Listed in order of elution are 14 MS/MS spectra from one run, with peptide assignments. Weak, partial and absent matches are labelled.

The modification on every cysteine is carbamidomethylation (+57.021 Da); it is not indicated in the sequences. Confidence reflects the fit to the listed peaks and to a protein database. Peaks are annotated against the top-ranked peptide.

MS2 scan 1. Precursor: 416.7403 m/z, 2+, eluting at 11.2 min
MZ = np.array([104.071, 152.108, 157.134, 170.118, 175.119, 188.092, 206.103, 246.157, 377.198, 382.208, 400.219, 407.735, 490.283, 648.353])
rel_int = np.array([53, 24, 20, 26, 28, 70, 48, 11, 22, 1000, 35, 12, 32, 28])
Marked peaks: 175.12 is y1 +R, 246.16 is y2 +A, 377.20 is y3 +M, 648.35 is y5 +GK[+86.0368], 157.13 is a2, 407.74 is parent-H2O++
ID: AIGK[+86.0368]MAR
Match confidence: about even

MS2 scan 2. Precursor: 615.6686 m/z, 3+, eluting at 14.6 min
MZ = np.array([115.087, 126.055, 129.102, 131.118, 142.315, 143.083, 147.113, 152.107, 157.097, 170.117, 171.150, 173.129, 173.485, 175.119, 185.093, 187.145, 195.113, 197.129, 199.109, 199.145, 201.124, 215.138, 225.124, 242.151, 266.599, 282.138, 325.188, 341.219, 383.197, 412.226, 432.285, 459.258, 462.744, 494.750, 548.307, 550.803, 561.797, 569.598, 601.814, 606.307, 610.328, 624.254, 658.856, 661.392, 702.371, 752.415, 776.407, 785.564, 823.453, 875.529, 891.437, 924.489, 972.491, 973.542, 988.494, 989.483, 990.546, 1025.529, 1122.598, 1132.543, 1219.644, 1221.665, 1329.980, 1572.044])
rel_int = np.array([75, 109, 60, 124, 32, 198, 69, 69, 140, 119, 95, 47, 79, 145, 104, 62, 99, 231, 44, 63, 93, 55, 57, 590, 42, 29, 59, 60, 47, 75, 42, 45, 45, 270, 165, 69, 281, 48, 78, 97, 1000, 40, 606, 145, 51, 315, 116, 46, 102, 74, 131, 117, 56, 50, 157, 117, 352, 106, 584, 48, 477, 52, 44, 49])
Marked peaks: 175.12 is y1 +R, 752.42 is y5, 823.45 is y6 +A, 412.23 is y6++, 924.49 is y7 +T, 462.74 is y7++, 1025.53 is y8 +T, 1122.60 is y9 +P, 561.80 is y9++, 1219.64 is y10 +P, 610.33 is y10++, 658.86 is y11++ +P, 702.37 is y12++ +S, 143.08 is b2 +AA, 242.15 is b3 +V, 341.22 is b4 +V, 601.81 is y10-NH3++, 115.09 is a2, 157.10 is internal-SP-CO, 171.15 is internal-VV-CO, 173.13 is internal-VT-CO, 185.09 is internal-SP, 195.11 is internal-PP, 199.11 is internal-PT, 199.15 is internal-VV, 201.12 is internal-VT, 383.20 is internal-TSPP
ID: AAVVTSPPPTTAPHK[+86.0368]ER
Match confidence: highly likely

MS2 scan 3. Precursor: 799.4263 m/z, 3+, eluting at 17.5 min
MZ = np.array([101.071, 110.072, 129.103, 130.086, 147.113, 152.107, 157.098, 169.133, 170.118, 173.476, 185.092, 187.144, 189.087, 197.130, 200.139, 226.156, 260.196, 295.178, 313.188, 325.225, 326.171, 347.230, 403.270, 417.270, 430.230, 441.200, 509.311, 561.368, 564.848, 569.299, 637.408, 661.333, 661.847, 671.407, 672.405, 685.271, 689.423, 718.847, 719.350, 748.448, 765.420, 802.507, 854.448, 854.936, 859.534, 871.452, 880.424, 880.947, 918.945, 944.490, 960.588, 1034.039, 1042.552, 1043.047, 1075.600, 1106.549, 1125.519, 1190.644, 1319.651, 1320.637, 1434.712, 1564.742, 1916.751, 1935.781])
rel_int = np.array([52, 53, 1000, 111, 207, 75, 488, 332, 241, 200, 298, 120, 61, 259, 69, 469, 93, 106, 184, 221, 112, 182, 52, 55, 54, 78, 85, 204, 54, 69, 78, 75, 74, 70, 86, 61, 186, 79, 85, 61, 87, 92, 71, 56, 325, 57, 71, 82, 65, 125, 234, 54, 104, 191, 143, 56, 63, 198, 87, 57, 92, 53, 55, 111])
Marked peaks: 147.11 is y1 +K, 260.20 is y2 +L, 347.23 is y3 +S, 561.37 is y4 +K[+86.0368], 689.42 is y5 +Q, 802.51 is y6 +L, 859.53 is y7 +G, 960.59 is y8 +T, 1075.60 is y9 +D, 1190.64 is y10 +D, 1319.65 is y11 +E, 1434.71 is y12 +D, 880.42 is y15++ +PVE, 944.49 is y16++ +K, 1042.55 is y18++ +PV, 185.09 is b2 +SP, 313.19 is b3 +K, 157.10 is b3++, 509.31 is b5 +PV, 637.41 is b6 +K, 417.27 is b8++ +PV, 661.33 is b12++, 718.85 is b13++ +D, 129.10 is y1-H2O, 130.09 is y1-NH3, 671.41 is y5-H2O, 672.41 is y5-NH3, 1034.04 is y18-NH3++, 295.18 is b3-H2O, 169.13 is internal-PV-CO, 197.13 is internal-PV, 226.16 is internal-PK, 325.23 is internal-KPV, 326.17 is internal-PVE, 430.23 is internal-QK[+86.0368]S, 441.20 is internal-PVED, 685.27 is internal-PVEDED, 101.07 is imm. Q, 719.35 is b13++ isotope, 1043.05 is y18++ isotope
ID: SPKPVKPVEDEDDTGLQK[+86.0368]SLK
Match confidence: highly likely

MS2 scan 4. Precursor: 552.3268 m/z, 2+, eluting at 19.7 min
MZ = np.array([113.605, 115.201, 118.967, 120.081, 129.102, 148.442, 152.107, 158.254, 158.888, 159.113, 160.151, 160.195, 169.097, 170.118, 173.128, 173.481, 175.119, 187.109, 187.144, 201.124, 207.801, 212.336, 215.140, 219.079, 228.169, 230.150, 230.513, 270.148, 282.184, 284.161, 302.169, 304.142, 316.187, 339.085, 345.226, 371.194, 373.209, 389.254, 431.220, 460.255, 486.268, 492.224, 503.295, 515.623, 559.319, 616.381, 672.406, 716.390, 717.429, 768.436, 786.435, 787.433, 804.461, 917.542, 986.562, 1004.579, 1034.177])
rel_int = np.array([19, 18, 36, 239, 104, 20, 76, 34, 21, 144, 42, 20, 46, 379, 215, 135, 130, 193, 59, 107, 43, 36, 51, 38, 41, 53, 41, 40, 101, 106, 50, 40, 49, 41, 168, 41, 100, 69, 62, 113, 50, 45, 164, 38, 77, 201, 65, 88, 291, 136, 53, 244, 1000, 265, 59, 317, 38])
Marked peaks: 175.12 is y1 +R, 389.25 is y2 +K[+86.0368], 503.30 is y3 +N, 616.38 is y4 +L, 717.43 is y5 +T, 804.46 is y6 +S, 917.54 is y7 +I, 1004.58 is y8 +S, 187.11 is b2 +VS, 486.27 is y3-NH3, 787.43 is y6-NH3, 986.56 is y8-H2O, 169.10 is b2-H2O, 282.18 is b3-H2O, 159.11 is a2, 173.13 is internal-SI-CO, 187.14 is internal-TL-CO, 201.12 is internal-SI, 215.14 is internal-TL
ID: VSISTLNK[+86.0368]R
Match confidence: highly likely

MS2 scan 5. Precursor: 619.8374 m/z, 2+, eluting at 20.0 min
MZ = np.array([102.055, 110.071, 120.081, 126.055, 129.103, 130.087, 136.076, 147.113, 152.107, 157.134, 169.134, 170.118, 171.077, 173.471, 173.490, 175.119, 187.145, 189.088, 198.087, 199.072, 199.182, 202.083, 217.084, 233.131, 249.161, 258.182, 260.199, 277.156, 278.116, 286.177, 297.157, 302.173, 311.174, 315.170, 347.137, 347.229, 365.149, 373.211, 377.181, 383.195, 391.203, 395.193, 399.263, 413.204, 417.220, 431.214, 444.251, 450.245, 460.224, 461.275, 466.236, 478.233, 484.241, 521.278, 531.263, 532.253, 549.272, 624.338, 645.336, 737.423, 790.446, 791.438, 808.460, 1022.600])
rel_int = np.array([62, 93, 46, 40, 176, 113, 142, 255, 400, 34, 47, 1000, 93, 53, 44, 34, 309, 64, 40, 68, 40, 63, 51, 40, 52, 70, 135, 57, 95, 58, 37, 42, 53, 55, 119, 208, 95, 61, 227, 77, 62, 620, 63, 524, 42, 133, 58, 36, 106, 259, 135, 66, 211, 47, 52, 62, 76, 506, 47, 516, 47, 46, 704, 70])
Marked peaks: 147.11 is y1 +K, 260.20 is y2 +I, 347.23 is y3 +S, 461.28 is y4 +N, 624.34 is y5 +Y, 737.42 is y6 +L, 808.46 is y7 +A, 1022.60 is y8 +K[+86.0368], 217.08 is b2 +ES, 431.21 is b3 +K[+86.0368], 129.10 is y1-H2O, 130.09 is y1-NH3, 444.25 is y4-NH3, 790.45 is y7-H2O, 791.44 is y7-NH3, 199.07 is b2-H2O, 413.20 is b3-H2O, 484.24 is b4-H2O, 102.06 is a1, 189.09 is a2, 202.08 is internal-NS, 249.16 is internal-LY-CO, 258.18 is internal-K[+86.0368]A-CO, 277.16 is internal-LY, 278.12 is internal-YN, 286.18 is internal-K[+86.0368]A, 297.16 is internal-NSI-H2O, 302.17 is internal-SK[+86.0368], 315.17 is internal-NSI, 347.14 is internal-YNS-H2O, 365.15 is internal-YNS, 373.21 is internal-SK[+86.0368]A, 391.20 is internal-LYN, 399.26 is internal-K[+86.0368]AL, 478.23 is internal-LYNS, 136.08 is imm. Y
ID: ESK[+86.0368]ALYNSIK
Match confidence: highly likely

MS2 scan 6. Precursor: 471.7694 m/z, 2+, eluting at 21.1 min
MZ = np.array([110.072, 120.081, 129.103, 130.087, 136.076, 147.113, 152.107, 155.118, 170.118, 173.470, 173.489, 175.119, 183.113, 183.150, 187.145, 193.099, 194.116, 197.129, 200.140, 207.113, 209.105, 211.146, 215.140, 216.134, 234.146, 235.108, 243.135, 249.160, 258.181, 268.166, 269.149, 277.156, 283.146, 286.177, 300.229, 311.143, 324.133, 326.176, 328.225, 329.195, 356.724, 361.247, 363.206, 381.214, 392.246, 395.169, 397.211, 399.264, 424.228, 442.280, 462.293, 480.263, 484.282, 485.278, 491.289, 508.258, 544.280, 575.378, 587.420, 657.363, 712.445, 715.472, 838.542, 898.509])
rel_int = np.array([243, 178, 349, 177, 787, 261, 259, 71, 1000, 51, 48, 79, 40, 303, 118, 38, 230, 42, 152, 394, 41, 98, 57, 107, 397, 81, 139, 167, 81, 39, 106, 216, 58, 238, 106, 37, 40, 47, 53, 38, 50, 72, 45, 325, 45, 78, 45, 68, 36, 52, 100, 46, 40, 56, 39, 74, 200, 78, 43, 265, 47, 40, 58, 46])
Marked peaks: 147.11 is y1 +K, 234.15 is y2 +S, 381.21 is y3 +F, 544.28 is y4 +Y, 657.36 is y5 +L, 286.18 is b2 +AK[+86.0368], 399.26 is b3 +L, 129.10 is y1-H2O, 130.09 is y1-NH3, 216.13 is y2-H2O, 363.21 is y3-H2O, 268.17 is b2-H2O, 269.15 is b2-NH3, 258.18 is a2, 491.29 is internal-K[+86.0368]LY, 120.08 is imm. F, 136.08 is imm. Y
ID: AK[+86.0368]LYFSK
Match confidence: highly likely

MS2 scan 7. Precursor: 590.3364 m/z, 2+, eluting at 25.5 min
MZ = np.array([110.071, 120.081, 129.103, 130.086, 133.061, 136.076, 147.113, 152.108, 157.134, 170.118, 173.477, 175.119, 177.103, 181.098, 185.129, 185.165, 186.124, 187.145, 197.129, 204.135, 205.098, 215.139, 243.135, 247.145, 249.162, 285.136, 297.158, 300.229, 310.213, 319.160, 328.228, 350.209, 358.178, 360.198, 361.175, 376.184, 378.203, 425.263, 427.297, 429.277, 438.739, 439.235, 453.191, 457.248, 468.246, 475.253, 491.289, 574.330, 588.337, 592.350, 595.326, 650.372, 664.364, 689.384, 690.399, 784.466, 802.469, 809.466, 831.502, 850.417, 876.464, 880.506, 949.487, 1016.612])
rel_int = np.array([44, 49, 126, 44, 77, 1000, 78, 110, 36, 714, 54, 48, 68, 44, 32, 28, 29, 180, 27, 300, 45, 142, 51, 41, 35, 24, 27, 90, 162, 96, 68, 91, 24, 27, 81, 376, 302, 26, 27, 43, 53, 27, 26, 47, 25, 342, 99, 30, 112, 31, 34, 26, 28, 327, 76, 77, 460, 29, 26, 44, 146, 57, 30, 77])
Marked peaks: 147.11 is y1 +K, 204.14 is y2 +G, 319.16 is y3 +D, 376.18 is y4 +G, 475.25 is y5 +V, 588.34 is y6 +I, 689.38 is y7 +T, 802.47 is y8 +L, 378.20 is b2 +YK[+86.0368], 491.29 is b3 +L, 129.10 is y1-H2O, 130.09 is y1-NH3, 186.12 is y2-H2O, 784.47 is y8-H2O, 361.18 is b2-NH3, 574.33 is b4-H2O, 350.21 is a2, 187.15 is internal-LT-CO, 197.13 is internal-LT-H2O, 215.14 is internal-LT, 136.08 is imm. Y
ID: YK[+86.0368]LTIVGDGK
Match confidence: highly likely

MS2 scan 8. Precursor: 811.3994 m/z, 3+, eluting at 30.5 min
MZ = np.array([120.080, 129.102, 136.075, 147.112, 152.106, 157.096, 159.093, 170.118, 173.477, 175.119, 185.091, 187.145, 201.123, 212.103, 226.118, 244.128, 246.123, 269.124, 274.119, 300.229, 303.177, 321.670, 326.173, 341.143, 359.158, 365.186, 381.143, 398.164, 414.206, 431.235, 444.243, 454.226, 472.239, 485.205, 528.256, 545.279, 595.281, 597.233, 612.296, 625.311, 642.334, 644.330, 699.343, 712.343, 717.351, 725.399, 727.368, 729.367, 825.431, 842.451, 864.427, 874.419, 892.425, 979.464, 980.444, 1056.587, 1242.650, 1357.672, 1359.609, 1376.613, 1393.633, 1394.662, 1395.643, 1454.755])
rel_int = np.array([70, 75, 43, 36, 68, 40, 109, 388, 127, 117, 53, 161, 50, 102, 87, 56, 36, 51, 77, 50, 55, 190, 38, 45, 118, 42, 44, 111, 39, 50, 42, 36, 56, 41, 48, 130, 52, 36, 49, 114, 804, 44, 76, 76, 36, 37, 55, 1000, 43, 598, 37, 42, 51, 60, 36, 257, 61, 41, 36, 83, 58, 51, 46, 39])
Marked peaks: 175.12 is y1 +R, 303.18 is y2 +Q, 431.24 is y3 +Q, 545.28 is y4 +N, 642.33 is y5 +P, 321.67 is y5++, 729.37 is y6 +S, 365.19 is y6++, 842.45 is y7 +L, 1056.59 is y8 +K[+86.0368], 1242.65 is y10 +GE, 727.37 is y12++ +PN, 244.13 is b2 +DK, 359.16 is b3 +D, 472.24 is b4 +I, 892.43 is b7 +SWF, 979.46 is b8 +S, 1376.61 is b12, 414.21 is y3-NH3, 528.26 is y4-NH3, 625.31 is y5-NH3, 712.34 is y6-NH3, 825.43 is y7-NH3, 226.12 is b2-H2O, 341.14 is b3-H2O, 454.23 is b4-H2O, 874.42 is b7-H2O, 1359.61 is b12-NH3, 444.24 is a4, 864.43 is a7, 157.10 is internal-SP-CO, 185.09 is internal-SP, 201.12 is internal-IS, 212.10 is internal-PN, 246.12 is internal-SW-CO, 269.12 is internal-PNG, 274.12 is internal-SW, 612.30 is internal-PNGEK[+86.0368], 120.08 is imm. F, 159.09 is imm. W
ID: DKDISWFSPNGEK[+86.0368]LSPNQQR
Match confidence: highly likely

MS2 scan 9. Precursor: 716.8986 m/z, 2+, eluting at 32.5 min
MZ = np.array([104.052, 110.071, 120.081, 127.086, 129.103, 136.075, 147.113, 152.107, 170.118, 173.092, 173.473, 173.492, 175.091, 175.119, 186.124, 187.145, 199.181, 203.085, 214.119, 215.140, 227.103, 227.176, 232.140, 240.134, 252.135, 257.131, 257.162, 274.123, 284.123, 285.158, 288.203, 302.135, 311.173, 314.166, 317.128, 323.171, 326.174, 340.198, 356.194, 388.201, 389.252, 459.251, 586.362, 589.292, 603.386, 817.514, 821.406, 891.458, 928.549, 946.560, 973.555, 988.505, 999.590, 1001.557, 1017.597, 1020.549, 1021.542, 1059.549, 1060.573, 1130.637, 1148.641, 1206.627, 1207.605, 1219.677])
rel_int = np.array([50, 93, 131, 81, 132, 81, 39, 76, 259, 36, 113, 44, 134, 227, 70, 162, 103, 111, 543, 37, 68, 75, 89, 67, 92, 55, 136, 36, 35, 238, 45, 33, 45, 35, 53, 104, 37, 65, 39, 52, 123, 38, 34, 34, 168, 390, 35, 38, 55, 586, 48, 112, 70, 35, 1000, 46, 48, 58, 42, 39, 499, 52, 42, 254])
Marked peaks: 175.12 is y1 +R, 288.20 is y2 +L, 389.25 is y3 +T, 603.39 is y4 +K[+86.0368], 817.51 is y6 +TL, 946.56 is y7 +E, 1017.60 is y8 +A, 1148.64 is y9 +M, 1219.68 is y10 +A, 214.12 is b3 +GGV, 285.16 is b4 +A, 586.36 is y4-NH3, 928.55 is y7-H2O, 999.59 is y8-H2O, 1130.64 is y9-H2O, 186.12 is a3, 257.16 is a4, 175.09 is internal-AM-CO, 187.15 is internal-TL-CO, 203.09 is internal-AM, 215.14 is internal-TL, 274.12 is internal-AMA, 284.12 is internal-AET-H2O, 302.14 is internal-AET, 104.05 is imm. M
ID: GGVAMAETLK[+86.0368]TLR
Match confidence: highly likely

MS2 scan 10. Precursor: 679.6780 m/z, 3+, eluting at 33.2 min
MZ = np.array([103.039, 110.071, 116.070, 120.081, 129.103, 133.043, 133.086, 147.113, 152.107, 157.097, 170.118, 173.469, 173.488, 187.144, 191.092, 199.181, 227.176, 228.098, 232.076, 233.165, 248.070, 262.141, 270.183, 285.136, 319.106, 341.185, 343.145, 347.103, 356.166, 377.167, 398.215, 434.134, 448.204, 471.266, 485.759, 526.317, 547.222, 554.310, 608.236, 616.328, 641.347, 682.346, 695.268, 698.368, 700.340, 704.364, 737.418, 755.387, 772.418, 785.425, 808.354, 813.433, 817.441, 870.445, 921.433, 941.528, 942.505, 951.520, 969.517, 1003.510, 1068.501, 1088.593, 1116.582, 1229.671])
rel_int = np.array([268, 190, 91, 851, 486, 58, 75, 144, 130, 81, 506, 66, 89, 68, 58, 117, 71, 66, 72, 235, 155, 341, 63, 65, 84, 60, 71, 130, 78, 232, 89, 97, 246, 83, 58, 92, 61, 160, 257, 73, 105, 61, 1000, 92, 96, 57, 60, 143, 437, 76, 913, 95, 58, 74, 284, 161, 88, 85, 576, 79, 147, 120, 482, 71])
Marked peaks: 147.11 is y1 +K, 262.14 is y2 +D, 377.17 is y3 +D, 448.20 is y4 +A, 608.24 is y5 +C, 695.27 is y6 +S, 808.35 is y7 +L, 921.43 is y8 +I, 1068.50 is y9 +F, 157.10 is b2 +GV, 270.18 is b3 +L, 554.31 is b5 +FH, 641.35 is b6 +S, 698.37 is b7 +G, 755.39 is b8 +G, 969.52 is b9 +K[+86.0368], 1116.58 is b10 +F, 1229.67 is b11 +I, 951.52 is b9-H2O, 129.10 is a2, 526.32 is a5, 941.53 is a9, 1088.59 is a10, 199.18 is internal-IL-CO, 227.18 is internal-IL, 232.08 is internal-CA, 248.07 is internal-SC, 285.14 is internal-FH, 319.11 is internal-SCA, 347.10 is internal-CAD, 434.13 is internal-SCAD, 110.07 is imm. H, 120.08 is imm. F, 133.04 is imm. C(cam)
ID: GVLFHSGGK[+86.0368]FILSCADDK
Match confidence: highly likely

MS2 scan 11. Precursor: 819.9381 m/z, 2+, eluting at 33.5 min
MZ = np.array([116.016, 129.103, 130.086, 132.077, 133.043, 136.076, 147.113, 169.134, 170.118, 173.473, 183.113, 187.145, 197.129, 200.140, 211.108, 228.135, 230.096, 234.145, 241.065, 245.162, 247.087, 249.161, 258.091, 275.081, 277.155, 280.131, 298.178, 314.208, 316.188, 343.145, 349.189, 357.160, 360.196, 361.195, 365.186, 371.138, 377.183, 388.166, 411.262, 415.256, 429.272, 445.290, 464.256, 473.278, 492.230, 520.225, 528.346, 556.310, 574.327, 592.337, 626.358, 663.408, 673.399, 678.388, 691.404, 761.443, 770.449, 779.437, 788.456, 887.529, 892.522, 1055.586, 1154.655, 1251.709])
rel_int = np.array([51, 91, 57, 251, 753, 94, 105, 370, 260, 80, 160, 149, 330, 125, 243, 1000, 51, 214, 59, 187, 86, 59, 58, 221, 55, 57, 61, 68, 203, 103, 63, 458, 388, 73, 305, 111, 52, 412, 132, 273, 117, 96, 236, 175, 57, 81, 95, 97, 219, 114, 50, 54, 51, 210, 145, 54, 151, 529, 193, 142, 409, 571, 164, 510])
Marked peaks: 147.11 is y1 +K, 234.15 is y2 +S, 365.19 is y3 +M, 464.26 is y4 +V, 678.39 is y5 +K[+86.0368], 779.44 is y6 +T, 892.52 is y7 +I, 1055.59 is y8 +Y, 1154.66 is y9 +V, 1251.71 is y10 +P, 626.36 is y10++, 228.14 is b2 +IN, 388.17 is b3 +C, 129.10 is y1-H2O, 130.09 is y1-NH3, 211.11 is b2-NH3, 371.14 is b3-NH3, 200.14 is a2, 169.13 is internal-PV-CO, 197.13 is internal-PV, 230.10 is internal-CP-CO, 247.09 is internal-NC-CO, 249.16 is internal-YI-CO, 258.09 is internal-CP, 275.08 is internal-NC, 277.16 is internal-YI, 298.18 is internal-TK[+86.0368]-H2O, 314.21 is internal-K[+86.0368]V, 316.19 is internal-TK[+86.0368], 357.16 is internal-CPV, 360.20 is internal-PVY, 411.26 is internal-ITK[+86.0368]-H2O, 415.26 is internal-TK[+86.0368]V, 429.27 is internal-ITK[+86.0368], 473.28 is internal-PVYI, 520.23 is internal-CPVY, 528.35 is internal-ITK[+86.0368]V, 574.33 is internal-PVYIT, 592.34 is internal-YITK[+86.0368], 788.46 is internal-PVYITK[+86.0368], 133.04 is imm. C(cam), 136.08 is imm. Y
ID: INCPVYITK[+86.0368]VMSK
Match confidence: highly likely

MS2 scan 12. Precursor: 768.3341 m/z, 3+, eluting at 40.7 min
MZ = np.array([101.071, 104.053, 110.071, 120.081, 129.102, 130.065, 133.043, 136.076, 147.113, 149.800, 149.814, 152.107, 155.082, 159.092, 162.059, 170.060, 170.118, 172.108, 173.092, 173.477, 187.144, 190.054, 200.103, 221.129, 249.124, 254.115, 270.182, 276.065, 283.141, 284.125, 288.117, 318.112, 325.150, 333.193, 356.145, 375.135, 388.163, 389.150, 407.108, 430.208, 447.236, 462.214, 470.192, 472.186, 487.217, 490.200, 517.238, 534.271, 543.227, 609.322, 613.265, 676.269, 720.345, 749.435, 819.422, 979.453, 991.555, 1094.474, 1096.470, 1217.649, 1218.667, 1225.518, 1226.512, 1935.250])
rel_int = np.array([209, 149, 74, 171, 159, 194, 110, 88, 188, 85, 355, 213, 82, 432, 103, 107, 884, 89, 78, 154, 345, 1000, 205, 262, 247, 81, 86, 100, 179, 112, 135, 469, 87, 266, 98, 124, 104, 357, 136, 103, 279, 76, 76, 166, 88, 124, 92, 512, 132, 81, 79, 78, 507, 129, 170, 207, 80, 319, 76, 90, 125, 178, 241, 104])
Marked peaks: 147.11 is y1 +K, 333.19 is y2 +W, 447.24 is y3 +N, 534.27 is y4 +S, 720.35 is y5 +W, 819.42 is y6 +V, 979.45 is y7 +C, 1094.47 is y8 +D, 1225.52 is y9 +M, 613.27 is y9++, 129.10 is y1-H2O, 430.21 is y3-NH3, 517.24 is y4-NH3, 288.12 is internal-TAD, 375.14 is internal-DCV, 388.16 is internal-WSN, 407.11 is internal-MDC, 104.05 is imm. M, 133.04 is imm. C(cam), 159.09 is imm. W, 1226.51 is y9 isotope
ID: TMQ[+0.9840]ATADSTK[+42.0106]MDCVWSNWK
Match confidence: more likely than not
Could also be: TMQATADSTK[+42.0106]MDCVWSNWK via the M+1 peak - less likely

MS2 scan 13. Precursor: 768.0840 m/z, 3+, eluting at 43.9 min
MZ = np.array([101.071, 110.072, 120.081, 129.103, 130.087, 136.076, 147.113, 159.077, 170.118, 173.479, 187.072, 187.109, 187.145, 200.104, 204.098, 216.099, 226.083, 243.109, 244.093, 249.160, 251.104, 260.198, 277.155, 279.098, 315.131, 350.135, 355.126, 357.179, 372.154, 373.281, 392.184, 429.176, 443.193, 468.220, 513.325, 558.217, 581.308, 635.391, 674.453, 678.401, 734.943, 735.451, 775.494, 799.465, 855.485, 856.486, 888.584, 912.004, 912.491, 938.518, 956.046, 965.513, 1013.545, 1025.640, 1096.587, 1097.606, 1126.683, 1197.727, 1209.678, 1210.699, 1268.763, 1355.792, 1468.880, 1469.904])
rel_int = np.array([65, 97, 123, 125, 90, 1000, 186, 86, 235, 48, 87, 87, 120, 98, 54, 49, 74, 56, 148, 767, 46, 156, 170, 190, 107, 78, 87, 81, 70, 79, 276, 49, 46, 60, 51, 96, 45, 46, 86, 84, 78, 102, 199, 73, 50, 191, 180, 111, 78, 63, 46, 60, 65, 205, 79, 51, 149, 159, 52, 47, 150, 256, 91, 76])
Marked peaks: 147.11 is y1 +K, 260.20 is y2 +L, 373.28 is y3 +L, 187.15 is y3++, 674.45 is y5 +SK[+86.0368], 775.49 is y6 +T, 888.58 is y7 +L, 1025.64 is y8 +H, 513.33 is y8++, 1126.68 is y9 +T, 1197.73 is y10 +A, 1268.76 is y11 +A, 1355.79 is y12 +S, 678.40 is y12++, 1468.88 is y13 +L, 734.94 is y13++, 799.47 is y14++ +E, 856.49 is y15++ +N, 1013.55 is y18++ +DAQ, 277.16 is b2 +IY, 392.18 is b3 +D, 129.10 is y1-H2O, 130.09 is y1-NH3, 912.00 is y16-NH3++, 249.16 is a2, 159.08 is internal-SA, 187.07 is internal-DA, 200.10 is internal-AQ, 216.10 is internal-NE-CO, 226.08 is internal-NE-H2O, 243.11 is internal-QN, 244.09 is internal-NE, 251.10 is internal-YD-CO, 279.10 is internal-YD, 315.13 is internal-DAQ, 350.14 is internal-YDA, 357.18 is internal-NEL, 372.15 is internal-QNE, 429.18 is internal-DAQN, 443.19 is internal-AQNE, 101.07 is imm. Q, 110.07 is imm. H, 136.08 is imm. Y, 735.45 is y13++ isotope
ID: IYDAQNELSAATHLTSK[+86.0368]LLK
Match confidence: highly likely

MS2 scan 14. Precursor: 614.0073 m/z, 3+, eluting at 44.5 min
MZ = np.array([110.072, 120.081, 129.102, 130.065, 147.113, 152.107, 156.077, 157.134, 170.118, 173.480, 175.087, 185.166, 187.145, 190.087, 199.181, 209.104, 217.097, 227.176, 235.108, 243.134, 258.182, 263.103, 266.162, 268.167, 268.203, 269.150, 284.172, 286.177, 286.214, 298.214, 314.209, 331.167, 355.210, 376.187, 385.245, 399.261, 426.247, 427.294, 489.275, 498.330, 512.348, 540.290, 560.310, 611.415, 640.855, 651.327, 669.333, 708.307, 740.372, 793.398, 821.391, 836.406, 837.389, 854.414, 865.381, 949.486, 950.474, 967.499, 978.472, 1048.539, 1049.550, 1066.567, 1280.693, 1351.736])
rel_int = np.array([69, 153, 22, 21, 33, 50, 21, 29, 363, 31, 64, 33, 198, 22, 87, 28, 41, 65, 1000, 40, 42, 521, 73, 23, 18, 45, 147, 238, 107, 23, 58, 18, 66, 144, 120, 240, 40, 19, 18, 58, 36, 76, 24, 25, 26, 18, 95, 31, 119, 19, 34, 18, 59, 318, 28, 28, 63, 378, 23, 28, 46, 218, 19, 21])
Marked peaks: 147.11 is y1 +K, 284.17 is y2 +H, 355.21 is y3 +A, 426.25 is y4 +A, 540.29 is y5 +N, 669.33 is y6 +E, 740.37 is y7 +A, 854.41 is y8 +N, 967.50 is y9 +I, 1066.57 is y10 +V, 1280.69 is y11 +K[+86.0368], 640.86 is y11++, 1351.74 is y12 +A, 263.10 is b2 +DF, 376.19 is b3 +L, 489.28 is b4 +L, 560.31 is b5 +A, 129.10 is y1-H2O, 266.16 is y2-H2O, 651.33 is y6-H2O, 836.41 is y8-H2O, 837.39 is y8-NH3, 949.49 is y9-H2O, 950.47 is y9-NH3, 1049.55 is y10-NH3, 235.11 is a2, 199.18 is internal-LL-CO, 209.10 is internal-AH, 227.18 is internal-LL, 258.18 is internal-AK[+86.0368]-CO, 286.18 is internal-AK[+86.0368], 286.21 is internal-K[+86.0368]V-CO, 298.21 is internal-LLA, 314.21 is internal-K[+86.0368]V, 385.25 is internal-AK[+86.0368]V, 399.26 is internal-LAK[+86.0368], 427.29 is internal-K[+86.0368]VI, 498.33 is internal-LAK[+86.0368]V, 512.35 is internal-LLAK[+86.0368], 110.07 is imm. H, 120.08 is imm. F
ID: DFLLAK[+86.0368]VINAENAAHK
Match confidence: highly likely

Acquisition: Taxonomy: Mus musculus. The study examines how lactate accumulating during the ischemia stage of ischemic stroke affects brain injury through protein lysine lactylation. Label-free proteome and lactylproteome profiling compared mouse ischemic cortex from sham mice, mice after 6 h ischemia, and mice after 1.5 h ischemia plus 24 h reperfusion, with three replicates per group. The proteins were cleaved with trypsin. Fragment spectra were generated by HCD and measured on Q Exactive Plus.